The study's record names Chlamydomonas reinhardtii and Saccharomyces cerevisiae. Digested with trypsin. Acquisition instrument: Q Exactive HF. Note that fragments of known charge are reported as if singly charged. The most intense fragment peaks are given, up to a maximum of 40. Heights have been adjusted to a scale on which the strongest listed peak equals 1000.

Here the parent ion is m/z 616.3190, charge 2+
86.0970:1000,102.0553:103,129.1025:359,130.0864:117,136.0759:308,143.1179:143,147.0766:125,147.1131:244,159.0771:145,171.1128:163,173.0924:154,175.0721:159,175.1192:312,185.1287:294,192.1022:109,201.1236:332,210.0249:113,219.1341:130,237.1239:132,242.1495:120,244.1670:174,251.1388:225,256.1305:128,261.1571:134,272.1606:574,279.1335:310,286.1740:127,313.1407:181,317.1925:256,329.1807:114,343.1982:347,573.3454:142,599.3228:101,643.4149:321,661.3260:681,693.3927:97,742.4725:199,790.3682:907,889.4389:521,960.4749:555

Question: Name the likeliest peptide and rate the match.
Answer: TGIAVEGATDAAR, almost certain

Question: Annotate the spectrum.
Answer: 86.0970 -> imm L/I, 102.0553 -> imm E, 143.1179 -> internal GI-CO, 159.0771 -> b2, 171.1128 -> internal GI, 173.0924 -> internal AT, 175.1192 -> y1, 185.1287 -> internal IA, 242.1495 -> internal GIA, 244.1670 -> a3, 272.1606 -> b3, 317.1925 -> y3, 343.1982 -> b4, 661.3260 -> y7, 790.3682 -> y8, 889.4389 -> y9, 960.4749 -> y10

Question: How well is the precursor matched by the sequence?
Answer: Theoretical m/z 616.3175; mass error +2.4 ppm.

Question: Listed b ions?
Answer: b2, b3 and b4.

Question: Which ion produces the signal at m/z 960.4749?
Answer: The peak at m/z 960.4749 belongs to y10, i.e. the last 10 residues (AVEGATDAAR), charge 1+.

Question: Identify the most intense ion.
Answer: The identity of the m/z 86.0970 peak is imm L/I: the immonium ion of leucine or isoleucine.